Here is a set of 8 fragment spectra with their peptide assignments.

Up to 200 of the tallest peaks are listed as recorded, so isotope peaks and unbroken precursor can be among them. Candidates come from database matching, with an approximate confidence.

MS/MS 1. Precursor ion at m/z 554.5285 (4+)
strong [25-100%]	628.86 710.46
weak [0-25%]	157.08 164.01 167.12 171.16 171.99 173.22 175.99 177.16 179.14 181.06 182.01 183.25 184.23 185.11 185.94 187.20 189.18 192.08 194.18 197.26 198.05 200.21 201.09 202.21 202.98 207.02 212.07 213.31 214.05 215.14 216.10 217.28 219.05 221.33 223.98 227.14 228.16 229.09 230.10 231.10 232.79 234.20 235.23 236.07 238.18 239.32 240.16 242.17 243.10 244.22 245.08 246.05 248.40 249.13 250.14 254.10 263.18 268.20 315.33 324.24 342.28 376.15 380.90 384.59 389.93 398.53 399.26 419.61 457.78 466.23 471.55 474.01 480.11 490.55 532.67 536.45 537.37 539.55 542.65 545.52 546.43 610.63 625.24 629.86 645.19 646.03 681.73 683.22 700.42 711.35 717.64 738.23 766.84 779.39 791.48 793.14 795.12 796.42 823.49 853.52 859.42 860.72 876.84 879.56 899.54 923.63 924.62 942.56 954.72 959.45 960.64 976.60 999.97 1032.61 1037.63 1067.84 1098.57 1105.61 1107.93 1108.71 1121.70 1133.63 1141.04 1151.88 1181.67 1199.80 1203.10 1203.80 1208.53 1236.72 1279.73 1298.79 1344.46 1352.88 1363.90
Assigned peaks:
628.86: y11++
419.61: y11+++
710.46: y12++ +Y
474.01: y12+++
766.84: y13++ +L
683.22: b6
342.28: b6++
796.42: b7 +L
398.53: b7++
959.45: b8 +Y
389.93: b7-H2O++
960.64: b8 isotope
What it could be:
- TR(+10)EGNDLYFEMSDSGVIK(+8)K(+8), 90%
Error: +0.5 ppm; Source protein: ATP synthase subunit beta (atpD, A6QIU7)

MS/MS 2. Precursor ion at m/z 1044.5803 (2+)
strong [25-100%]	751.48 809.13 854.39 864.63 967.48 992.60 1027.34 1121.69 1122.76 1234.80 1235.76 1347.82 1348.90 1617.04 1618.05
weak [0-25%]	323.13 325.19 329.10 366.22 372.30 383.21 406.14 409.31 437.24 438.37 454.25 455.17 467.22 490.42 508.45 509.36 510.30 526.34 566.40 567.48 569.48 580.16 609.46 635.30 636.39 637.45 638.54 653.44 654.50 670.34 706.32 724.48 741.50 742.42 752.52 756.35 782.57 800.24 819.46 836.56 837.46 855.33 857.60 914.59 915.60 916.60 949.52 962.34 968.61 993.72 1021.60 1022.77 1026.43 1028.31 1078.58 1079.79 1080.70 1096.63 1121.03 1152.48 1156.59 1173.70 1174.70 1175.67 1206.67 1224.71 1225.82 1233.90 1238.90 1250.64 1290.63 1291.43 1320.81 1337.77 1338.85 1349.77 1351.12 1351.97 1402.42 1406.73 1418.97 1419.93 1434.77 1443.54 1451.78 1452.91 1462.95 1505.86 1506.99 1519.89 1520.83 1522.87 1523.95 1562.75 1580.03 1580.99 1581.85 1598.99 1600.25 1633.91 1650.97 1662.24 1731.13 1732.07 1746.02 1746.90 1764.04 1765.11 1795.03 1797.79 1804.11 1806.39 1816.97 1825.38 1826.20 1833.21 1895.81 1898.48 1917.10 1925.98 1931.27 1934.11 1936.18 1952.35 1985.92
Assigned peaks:
325.19: y3 +GLK(+8)
438.37: y4 +I
509.36: y5 +A
566.40: y6 +G
637.45: y7 +A
751.48: y8 +N
864.63: y9 +I
992.60: y10 +Q
1121.69: y11 +E
1234.80: y12 +I
1347.82: y13 +L
1418.97: y14 +A
1519.89: y15 +T
1617.04: y16 +P
809.13: y16++
1731.13: y17 +N
670.34: b7
741.50: b8 +A
854.39: b9 +L
967.48: b10 +I
1096.63: b11 +E
1224.71: b12 +Q
1337.77: b13 +I
1451.78: b14 +N
1522.87: b15 +A
1650.97: b17 +GA
1764.04: b18 +I
1934.11: b20 +GL
1598.99: y16-H2O
800.24: y16-H2O++
454.25: b5-H2O
455.17: b5-NH3
653.44: b7-NH3
724.48: b8-NH3
836.56: b9-H2O
949.52: b10-H2O
1078.58: b11-H2O
1206.67: b12-H2O
1320.81: b13-NH3
1434.77: b14-NH3
1505.86: b15-NH3
1562.75: b16-NH3
1633.91: b17-NH3
1746.02: b18-H2O
1746.90: b18-NH3
567.48: y6 isotope
638.54: y7 isotope
742.42: b8 isotope
752.52: y8 isotope
855.33: b9 isotope
968.61: b10 isotope
993.72: y10 isotope
1122.76: y11 isotope
1225.82: b12 isotope
1235.76: y12 isotope
1338.85: b13 isotope
1348.90: y13 isotope
1419.93: y14 isotope
1452.91: b14 isotope
1506.99: b15-NH3 isotope
1520.83: y15 isotope
1618.05: y16 isotope
1765.11: b18 isotope
What it could be:
- GQATNPTALIEQINAGAIGLK(+8), 99%
Error: -0.3 ppm; Source protein: Urease subunit alpha (ureC, A6QJD0)

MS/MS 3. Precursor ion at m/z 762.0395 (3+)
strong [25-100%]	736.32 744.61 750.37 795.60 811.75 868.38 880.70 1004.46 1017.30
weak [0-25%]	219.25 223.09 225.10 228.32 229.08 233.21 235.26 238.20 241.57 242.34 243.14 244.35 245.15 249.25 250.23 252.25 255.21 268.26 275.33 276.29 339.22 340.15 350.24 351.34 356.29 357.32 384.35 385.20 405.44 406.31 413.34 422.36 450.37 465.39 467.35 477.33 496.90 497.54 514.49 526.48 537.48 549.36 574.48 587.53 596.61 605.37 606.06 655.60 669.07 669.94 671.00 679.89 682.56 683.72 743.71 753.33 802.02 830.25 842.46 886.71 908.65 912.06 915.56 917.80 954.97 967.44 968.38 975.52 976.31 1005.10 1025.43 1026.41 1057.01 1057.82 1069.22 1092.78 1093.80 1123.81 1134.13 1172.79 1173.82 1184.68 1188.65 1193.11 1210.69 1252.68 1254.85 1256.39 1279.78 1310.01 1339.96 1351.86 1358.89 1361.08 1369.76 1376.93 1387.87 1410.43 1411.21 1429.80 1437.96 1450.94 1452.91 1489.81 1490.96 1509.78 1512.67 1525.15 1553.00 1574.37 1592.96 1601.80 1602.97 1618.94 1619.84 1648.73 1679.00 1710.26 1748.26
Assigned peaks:
252.25: y2 +PK(+8)
351.34: y3 +V
537.48: y5 +GE
795.60: y7 +EE
1210.69: y11
606.06: y11++
802.02: y14++ +C(cam)TM
1057.82: y19++
356.29: b4
682.56: b7 +NLV
842.46: b8 +C(cam)
1188.65: b11 +TMN
1489.81: b14 +STI
967.44: b18++
1017.30: b19++ +V
339.22: b4-NH3
679.89: b13-H2O++
736.32: b14-H2O++
915.56: a9
1490.96: b14 isotope
What it could be:
- LGANNLVC(cam)TMNSTIEEGEVPK(+8), 90%
Error: +0.0 ppm; Source protein: Peptidase M20/M25/M40 family protein (NWMN_1418, A0A0H3K8A2)

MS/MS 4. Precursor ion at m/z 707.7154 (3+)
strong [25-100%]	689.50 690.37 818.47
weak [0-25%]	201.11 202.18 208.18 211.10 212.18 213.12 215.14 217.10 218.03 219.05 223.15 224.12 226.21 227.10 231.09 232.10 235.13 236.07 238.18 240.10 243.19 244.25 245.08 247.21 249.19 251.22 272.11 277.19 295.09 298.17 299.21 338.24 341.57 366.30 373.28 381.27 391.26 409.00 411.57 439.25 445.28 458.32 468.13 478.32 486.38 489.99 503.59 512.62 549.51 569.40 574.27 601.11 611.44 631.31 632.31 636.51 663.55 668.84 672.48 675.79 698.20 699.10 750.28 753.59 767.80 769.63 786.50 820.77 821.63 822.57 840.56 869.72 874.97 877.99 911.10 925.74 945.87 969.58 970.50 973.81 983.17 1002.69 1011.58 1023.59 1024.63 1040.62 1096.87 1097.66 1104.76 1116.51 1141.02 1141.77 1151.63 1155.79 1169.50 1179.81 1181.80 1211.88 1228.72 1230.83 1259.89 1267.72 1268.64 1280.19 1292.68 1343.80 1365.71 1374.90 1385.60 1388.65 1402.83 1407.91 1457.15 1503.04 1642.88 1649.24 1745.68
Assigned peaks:
1097.66: y10
549.51: y10++
632.31: y11++ +R(+10)
675.79: y12++ +S
767.80: y14++ +LA
818.47: y15++ +T
874.97: y16++ +I
925.74: y17++ +T
983.17: y18++ +D
1011.58: y19++ +G
373.28: b4
1002.69: y19-H2O++
668.84: y19-H2O+++
569.40: b6-H2O
840.56: b9-H2O
631.31: b13-H2O++
672.48: a7
What it could be:
- VGDTITLASR(+10)PASEPLQGYK(+8), 99%
Error: +0.5 ppm; Source protein: Elongation factor 4 (lepA, A6QHC7)

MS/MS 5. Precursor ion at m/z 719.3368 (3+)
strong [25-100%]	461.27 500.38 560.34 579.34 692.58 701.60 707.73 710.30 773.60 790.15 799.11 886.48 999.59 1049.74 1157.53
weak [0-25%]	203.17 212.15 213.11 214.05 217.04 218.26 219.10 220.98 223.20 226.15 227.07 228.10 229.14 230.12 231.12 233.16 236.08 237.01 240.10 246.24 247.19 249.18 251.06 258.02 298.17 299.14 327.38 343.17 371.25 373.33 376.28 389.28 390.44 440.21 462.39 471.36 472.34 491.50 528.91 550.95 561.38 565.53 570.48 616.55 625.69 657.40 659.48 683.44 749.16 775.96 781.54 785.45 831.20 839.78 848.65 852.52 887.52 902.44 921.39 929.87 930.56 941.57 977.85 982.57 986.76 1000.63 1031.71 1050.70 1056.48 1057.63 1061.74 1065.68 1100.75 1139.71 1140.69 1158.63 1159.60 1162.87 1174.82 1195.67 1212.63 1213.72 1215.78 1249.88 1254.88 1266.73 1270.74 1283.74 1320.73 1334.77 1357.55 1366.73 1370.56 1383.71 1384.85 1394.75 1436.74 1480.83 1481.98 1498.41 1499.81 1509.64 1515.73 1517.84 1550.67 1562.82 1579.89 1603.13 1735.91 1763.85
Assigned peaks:
298.17: y2 +IR(+10)
461.27: y3 +Y
560.34: y4 +V
659.48: y5 +V
773.60: y6 +N
902.44: y7 +E
999.59: y8 +P
500.38: y8++
1100.75: y9 +T
550.95: y9++
941.57: b7
471.36: b7++
1056.48: b8 +D
528.91: b8++
1157.53: b9 +T
579.34: b9++
1383.71: b11 +PE
692.58: b11++
749.16: b12++ +N
799.11: b13++ +V
848.65: b14++ +V
929.87: b15++ +Y
986.76: b16++ +I
982.57: y8-NH3
491.50: y8-H2O++
570.48: b9-H2O++
683.44: b11-H2O++
790.15: b13-H2O++
299.14: a2
462.39: y3 isotope
561.38: y4 isotope
1000.63: y8 isotope
1057.63: b8 isotope
1158.63: b9 isotope
1384.85: b11 isotope
What it could be:
- YYQHEGYDTPENVVYIR(+10), 99%
Error: -0.0 ppm; Source protein: Acetyltransferase, GNAT family protein (NWMN_2033, A0A0H3K9N4)

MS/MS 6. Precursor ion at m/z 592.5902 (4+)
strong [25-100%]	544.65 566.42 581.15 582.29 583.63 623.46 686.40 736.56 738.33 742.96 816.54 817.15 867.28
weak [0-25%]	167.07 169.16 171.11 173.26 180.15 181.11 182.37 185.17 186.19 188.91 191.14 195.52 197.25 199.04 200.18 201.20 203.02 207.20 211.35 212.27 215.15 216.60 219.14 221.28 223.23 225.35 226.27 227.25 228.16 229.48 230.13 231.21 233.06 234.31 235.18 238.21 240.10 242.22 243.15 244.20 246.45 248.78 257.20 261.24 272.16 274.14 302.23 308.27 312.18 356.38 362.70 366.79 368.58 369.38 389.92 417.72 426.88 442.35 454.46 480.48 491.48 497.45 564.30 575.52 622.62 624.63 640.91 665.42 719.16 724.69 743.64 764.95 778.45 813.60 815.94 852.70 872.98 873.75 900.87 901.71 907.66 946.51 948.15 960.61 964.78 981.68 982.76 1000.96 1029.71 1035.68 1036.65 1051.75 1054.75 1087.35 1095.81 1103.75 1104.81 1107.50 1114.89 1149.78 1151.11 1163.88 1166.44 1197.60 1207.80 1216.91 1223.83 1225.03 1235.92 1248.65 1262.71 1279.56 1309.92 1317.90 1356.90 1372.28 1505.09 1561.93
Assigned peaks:
566.42: y6
623.46: y7 +G
312.18: y7++
736.56: y8 +L
442.35: y9++ +F
242.22: b3 +AGI
742.96: b14++
816.54: b15++ +F
544.65: b15+++
872.98: b16++ +L
901.71: b17++ +G
1000.96: b19++ +PT
852.70: b8-H2O
426.88: b8-H2O++
686.40: b13++ or b7-H2O
624.63: y7 isotope
What it could be:
- AGIK(+8)DPNR(+10)PIGSFLFLGPTGVGK(+8), 90%
Error: -0.2 ppm; Source protein: Chaperone protein ClpB (clpB, Q99VB5)

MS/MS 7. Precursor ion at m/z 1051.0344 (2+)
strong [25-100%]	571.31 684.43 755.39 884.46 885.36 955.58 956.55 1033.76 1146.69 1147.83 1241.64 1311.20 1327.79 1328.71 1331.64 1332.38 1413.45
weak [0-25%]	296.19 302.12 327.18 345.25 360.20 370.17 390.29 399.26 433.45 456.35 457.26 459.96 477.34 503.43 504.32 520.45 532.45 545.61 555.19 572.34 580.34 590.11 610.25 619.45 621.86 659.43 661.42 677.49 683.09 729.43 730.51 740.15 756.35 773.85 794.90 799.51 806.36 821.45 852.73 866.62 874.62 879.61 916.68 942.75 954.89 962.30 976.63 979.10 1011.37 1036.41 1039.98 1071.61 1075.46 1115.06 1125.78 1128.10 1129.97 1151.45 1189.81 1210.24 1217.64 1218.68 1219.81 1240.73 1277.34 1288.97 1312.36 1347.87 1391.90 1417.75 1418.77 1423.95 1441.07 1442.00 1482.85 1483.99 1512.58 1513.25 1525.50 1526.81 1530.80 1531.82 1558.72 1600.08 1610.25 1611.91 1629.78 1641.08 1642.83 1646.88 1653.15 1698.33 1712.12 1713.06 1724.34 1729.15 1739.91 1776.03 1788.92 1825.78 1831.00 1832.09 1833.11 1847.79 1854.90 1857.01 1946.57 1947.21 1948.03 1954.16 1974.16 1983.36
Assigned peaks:
456.35: y3 +WDK(+8)
571.31: y4 +D
684.43: y5 +L
755.39: y6 +A
884.46: y7 +E
955.58: y8 +A
1125.78: y10 +AV
1240.73: y11 +D
1327.79: y12 +S
390.29: b3 +YII
661.42: b6 +AEA
976.63: b9 +LSD
1146.69: b11 +AV
1217.64: b12 +A
1417.75: b14 +EA
1530.80: b15 +L
1832.09: b17 +DW
433.45: a4
756.35: y6 isotope
956.55: y8 isotope
1147.83: b11 isotope
1328.71: y12 isotope
1418.77: b14 isotope
1531.82: b15 isotope
1833.11: b17 isotope
What it could be:
- YIIAEALSDAVAEALDWDK(+8), 99%
Error: +1.7 ppm; Source protein: Isoleucine--tRNA ligase (ileS, A6QG93)

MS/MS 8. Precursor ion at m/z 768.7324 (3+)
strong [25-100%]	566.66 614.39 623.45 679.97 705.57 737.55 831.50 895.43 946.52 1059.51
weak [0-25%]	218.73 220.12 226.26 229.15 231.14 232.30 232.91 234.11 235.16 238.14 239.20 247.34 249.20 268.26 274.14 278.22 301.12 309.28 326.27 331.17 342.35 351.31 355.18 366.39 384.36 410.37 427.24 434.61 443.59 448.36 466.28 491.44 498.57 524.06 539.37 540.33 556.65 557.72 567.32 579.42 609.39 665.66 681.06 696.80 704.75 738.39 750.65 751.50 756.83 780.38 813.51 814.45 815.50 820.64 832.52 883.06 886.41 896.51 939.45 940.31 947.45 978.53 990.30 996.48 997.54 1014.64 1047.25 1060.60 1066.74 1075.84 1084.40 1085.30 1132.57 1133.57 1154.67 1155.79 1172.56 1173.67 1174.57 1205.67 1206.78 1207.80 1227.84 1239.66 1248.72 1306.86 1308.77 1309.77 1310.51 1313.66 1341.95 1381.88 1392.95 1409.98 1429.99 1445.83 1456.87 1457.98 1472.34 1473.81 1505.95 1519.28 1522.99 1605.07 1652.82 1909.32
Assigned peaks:
427.24: y4
540.33: y5 +L
831.50: y7 +QY
946.52: y8 +D
1059.51: y9 +I
1172.56: y10 +L
1308.77: y11 +K(+8)
705.57: y12++ +T
820.64: y14++ +DD
780.38: b6
895.43: b7 +D
448.36: b7++
996.48: b8 +T
1132.57: b9 +K(+8)
566.66: b9++
623.45: b10++ +L
679.97: b11++ +I
1473.81: b12 +D
737.55: b12++
883.06: b14++ +QY
939.45: b15++ +L
990.30: b16++ +T
1047.25: b17++ +N
1075.84: b18++ +G
813.51: y7-H2O
814.45: y7-NH3
1154.67: y10-H2O
978.53: b8-H2O
557.72: b9-H2O++
614.39: b10-H2O++
1066.74: b18-H2O++
815.50: y7-NH3 isotope
832.52: y7 isotope
896.51: b7 isotope
947.45: y8 isotope
997.54: b8 isotope
1060.60: y9 isotope
1133.57: b9 isotope
1173.67: y10 isotope
What it could be:
- VFHR(+10)DDDTK(+8)LIDQYLTNGK(+8), 99%
Error: -0.1 ppm

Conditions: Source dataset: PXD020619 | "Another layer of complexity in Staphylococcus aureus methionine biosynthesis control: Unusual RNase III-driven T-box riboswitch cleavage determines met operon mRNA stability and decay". The origin of the sample is Staphylococcus aureus subsp. aureus str. Newman. The peptides come from proteins digested with trypsin. MS2 resolution: low (0.5 m/z tolerance).